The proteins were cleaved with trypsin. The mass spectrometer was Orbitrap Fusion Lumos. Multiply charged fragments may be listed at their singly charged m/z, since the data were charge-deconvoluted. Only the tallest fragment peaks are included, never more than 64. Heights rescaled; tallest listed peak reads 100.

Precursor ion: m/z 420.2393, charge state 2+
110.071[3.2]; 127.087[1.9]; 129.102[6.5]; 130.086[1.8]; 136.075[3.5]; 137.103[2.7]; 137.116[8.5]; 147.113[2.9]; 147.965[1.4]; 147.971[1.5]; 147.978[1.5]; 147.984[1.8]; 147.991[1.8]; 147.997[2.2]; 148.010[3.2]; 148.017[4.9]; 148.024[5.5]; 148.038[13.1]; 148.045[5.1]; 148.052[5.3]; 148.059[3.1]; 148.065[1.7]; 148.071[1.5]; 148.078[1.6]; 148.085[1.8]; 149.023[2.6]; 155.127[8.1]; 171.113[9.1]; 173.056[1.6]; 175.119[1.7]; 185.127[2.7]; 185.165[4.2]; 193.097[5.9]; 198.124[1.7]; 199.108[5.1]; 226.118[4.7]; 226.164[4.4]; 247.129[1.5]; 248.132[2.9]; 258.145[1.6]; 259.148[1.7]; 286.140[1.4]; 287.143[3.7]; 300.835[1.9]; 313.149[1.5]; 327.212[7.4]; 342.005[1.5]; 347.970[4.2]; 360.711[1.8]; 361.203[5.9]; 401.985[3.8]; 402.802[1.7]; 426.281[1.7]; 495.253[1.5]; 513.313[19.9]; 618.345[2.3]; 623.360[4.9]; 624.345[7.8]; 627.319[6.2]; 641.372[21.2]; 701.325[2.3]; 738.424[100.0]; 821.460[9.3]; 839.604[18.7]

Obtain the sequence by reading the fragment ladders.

Precursor m/z 420.2393, charge 2+, neutral mass 838.464 Da.

The y ions, taken from the C-terminus, build up from water plus a proton (19.018):
y1 155.127: +136.109 = K(+8.01)
y2 226.164: +71.037 = A
y3 327.212: +101.048 = T
y4 426.281: +99.069 = V
y5 513.313: +87.032 = S
y6 641.372: +128.059 = Q
y7 738.424: +97.052 = P
Step from the final y ion to the whole peptide (MH+): 101.05 = T

The assignment is TPQSVTAK[Label:13C(6)15N(2)], and calculation gives its mass as 838.464 Da.

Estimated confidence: very high
Peak identities: {"137.12": "y1-H2O", "155.13": "y1", "171.11": "a2", "198.12": "int. PQ-CO", "199.11": "b2", "226.12": "int. PQ", "226.16": "y2", "313.15": "int. PQS", "327.21": "y3", "360.71": "y7-H2O++", "361.20": "y7-NH3++", "426.28": "y4", "495.25": "b5-H2O", "513.31": "y5", "623.36": "y6-H2O", "624.35": "y6-NH3", "641.37": "y6", "738.42": "y7"}